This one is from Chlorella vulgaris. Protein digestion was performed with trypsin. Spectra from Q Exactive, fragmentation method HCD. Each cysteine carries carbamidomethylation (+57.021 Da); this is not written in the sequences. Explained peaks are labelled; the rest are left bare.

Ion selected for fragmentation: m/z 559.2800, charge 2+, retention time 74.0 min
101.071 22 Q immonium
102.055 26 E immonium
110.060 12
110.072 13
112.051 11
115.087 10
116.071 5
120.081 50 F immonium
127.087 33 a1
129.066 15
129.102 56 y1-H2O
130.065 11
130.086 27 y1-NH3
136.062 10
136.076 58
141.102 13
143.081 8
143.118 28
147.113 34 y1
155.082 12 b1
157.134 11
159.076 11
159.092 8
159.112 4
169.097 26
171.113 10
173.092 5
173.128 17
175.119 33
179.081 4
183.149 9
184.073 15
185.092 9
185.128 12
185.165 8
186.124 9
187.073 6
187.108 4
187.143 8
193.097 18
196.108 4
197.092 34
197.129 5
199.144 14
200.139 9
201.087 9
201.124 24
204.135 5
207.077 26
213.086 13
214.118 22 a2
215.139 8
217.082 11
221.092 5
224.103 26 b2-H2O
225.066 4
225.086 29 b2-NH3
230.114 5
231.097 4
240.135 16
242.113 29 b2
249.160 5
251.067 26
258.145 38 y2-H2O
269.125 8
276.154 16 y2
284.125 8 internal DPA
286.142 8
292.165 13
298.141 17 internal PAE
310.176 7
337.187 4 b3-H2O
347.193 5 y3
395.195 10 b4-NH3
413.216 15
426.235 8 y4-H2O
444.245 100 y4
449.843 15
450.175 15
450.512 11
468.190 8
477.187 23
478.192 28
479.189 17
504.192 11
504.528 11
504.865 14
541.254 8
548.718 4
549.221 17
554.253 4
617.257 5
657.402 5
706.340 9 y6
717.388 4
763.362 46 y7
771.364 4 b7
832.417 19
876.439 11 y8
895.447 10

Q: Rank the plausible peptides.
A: [+26.0157]-QSIGFDPAEK
Probability correct: 85%
Alternatives: none

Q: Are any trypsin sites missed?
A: There are none.

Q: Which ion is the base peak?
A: The peak at m/z 444.245 is the ion y4, which here means the last 4 residues (PAEK), charge 1+.

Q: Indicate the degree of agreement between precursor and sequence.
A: From the calculated m/z, 559.2798, an error of +0.3 ppm follows.